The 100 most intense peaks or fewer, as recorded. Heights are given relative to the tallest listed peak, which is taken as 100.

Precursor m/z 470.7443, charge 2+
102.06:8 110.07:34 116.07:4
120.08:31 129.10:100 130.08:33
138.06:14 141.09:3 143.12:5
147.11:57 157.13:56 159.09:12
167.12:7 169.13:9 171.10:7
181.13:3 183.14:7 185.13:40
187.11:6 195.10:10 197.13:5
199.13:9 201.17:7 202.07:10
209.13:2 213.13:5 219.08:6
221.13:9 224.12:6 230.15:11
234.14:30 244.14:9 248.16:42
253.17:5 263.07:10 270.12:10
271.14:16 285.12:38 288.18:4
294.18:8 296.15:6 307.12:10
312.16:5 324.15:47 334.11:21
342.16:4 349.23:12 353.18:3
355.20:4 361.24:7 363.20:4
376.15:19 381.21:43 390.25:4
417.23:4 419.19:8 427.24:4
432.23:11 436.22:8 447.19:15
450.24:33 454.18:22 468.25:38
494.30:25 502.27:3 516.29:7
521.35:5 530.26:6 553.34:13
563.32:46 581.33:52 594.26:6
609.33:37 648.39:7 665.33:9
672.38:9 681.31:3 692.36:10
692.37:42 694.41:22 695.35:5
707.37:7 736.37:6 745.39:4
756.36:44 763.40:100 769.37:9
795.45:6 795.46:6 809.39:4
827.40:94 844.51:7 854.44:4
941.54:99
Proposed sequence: IAM(ox)DLFSK (prob. 99%)
Modified residues: oxidation on M3 | Calculated monoisotopic mass: 939.4736 Da | Bonds covered: 7 of 7 | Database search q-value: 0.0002 | Precursor neutral mass: 939.474 Da
Assigned peaks: 763.40 (y7-CH4SO) | 129.10 (y1-H2O) | 827.40 (y7) | 147.11 (y1) | 756.36 (y6) | 381.21 (y3) | 185.13 (b2) | 609.33 (y5) | 120.08 (imm(F)) | 234.14 (y2) | 494.30 (y4) | 334.11 (int(AM(ox)D)) | 376.15 (int(M(ox)DL)) | 447.19 (b4) | 692.36 (y6-CH4SO) | 419.19 (a4) | 167.12 (b2-H2O) | 809.39 (y7-H2O) | 363.20 (y3-H2O)

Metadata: The digest was prepared with trypsin.